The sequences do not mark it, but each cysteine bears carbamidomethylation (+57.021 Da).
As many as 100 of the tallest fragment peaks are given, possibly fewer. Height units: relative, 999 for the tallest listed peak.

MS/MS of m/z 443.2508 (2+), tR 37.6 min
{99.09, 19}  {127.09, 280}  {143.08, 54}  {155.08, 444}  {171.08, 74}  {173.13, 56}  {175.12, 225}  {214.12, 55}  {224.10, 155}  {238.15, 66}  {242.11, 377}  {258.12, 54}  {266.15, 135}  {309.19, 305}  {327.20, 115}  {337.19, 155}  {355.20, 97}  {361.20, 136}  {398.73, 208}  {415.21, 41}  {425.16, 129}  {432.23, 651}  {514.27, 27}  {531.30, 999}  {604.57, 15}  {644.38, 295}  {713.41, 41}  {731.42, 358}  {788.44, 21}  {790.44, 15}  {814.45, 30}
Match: (+26.02)-AGSLVAWR - 0.85
PTMs: an acetaldehyde adduct on the N-terminus | Calculated mass: 884.4868 Da | Share of listed intensity explained: 80% | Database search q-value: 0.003 | Source protein: Probable M18 family aminopeptidase 2 (apeB, I7FLC6) | Taxon: Mycolicibacterium smegmatis | Neutral mass: 884.487 Da
What each peak is:
* 531.30 = y4
* 432.23 = y3
* 155.08 = b2
* 242.11 = b3
* 731.42 = y6
* 644.38 = y5
* 127.09 = a2
* 175.12 = y1
* 224.10 = b3-18
* 337.19 = b4-18
* 361.20 = y2
* 327.20 = a4
* 355.20 = b4
* 214.12 = a3
* 258.12 = int(AW)
* 713.41 = y6-18
* 415.21 = y3-17
* 514.27 = y4-17
* 788.44 = y7

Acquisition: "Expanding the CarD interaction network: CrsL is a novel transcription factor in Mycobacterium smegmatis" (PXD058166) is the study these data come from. The sample is from Mycolicibacterium smegmatis. Sample details: material: cells; genotype: ApeB-FLAG; treatment: anhydrotetracycline induction; dose: 10 ng/mL anhydrotetracycline; time: stationary phase (24 h); medium: Middlebrook 7H9 with 0.2% glycerol and 0.05% Tween 80; extract: anti-FLAG immunoprecipitation eluate. The protein sample was treated with trypsin for digestion. MS/MS on Orbitrap Fusion Lumos, fragmentation by HCD.